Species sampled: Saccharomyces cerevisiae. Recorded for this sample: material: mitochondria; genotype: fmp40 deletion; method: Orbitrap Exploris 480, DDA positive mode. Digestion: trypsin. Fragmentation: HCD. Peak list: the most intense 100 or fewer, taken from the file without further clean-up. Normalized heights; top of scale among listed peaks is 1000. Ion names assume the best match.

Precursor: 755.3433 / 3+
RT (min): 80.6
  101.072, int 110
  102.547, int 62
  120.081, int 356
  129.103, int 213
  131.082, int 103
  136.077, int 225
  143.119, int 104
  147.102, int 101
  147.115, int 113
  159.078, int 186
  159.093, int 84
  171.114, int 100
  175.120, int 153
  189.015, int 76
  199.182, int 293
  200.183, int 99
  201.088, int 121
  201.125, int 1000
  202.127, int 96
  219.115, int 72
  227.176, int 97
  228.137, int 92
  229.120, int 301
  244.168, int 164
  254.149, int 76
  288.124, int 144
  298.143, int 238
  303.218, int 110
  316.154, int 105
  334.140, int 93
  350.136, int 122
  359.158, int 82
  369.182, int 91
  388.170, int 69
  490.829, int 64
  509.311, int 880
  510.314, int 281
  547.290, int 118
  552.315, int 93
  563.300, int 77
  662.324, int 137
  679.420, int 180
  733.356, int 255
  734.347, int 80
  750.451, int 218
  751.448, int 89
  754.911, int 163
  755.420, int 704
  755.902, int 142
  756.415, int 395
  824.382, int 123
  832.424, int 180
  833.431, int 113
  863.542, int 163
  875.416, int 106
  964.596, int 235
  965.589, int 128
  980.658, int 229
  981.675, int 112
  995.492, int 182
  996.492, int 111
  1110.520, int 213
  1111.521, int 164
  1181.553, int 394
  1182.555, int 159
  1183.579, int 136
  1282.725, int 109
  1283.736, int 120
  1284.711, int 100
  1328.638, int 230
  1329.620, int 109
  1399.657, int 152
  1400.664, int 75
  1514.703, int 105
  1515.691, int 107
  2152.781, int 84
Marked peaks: {"175.120": "y1", "303.218": "y2", "547.290": "y4", "662.324": "y5", "733.356": "y6", "832.424": "y7", "995.492": "y8", "1110.520": "y9", "1181.553": "y10", "1328.638": "y11", "1399.657": "y12", "1514.703": "y13", "229.120": "b2", "316.154": "b3", "298.143": "b3-H2O", "369.182": "b4-H2O", "201.125": "a2", "131.082": "internal SA-CO", "143.119": "internal VA-CO", "159.078": "internal SA", "171.114": "internal VA", "201.088": "internal AE", "219.115": "internal AF", "288.124": "internal SAE", "359.158": "internal SAEA", "120.081": "immonium F", "136.077": "immonium Y", "202.127": "a2 M+1", "833.431": "y7 M+1", "996.492": "y8 M+1", "1111.521": "y9 M+1", "1182.555": "y10 M+1", "1400.664": "y12 M+1"}
Top hit: DLSAEAYDAFADYVADDEKR 99%
Modified residues: none | Calculated monoisotopic mass: 2262.9917 Da | Precursor mass error: +7.2 ppm | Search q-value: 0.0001 | From protein: Mitochondrial distribution and morphology protein 31 (MDM31, P38880) | Protein positions: 533-552 | Protein's organism: Saccharomyces cerevisiae | Observed mass: 2263.008 Da | Order not fixed by the main ion series: D1-L2, A4-Y7, D17-E18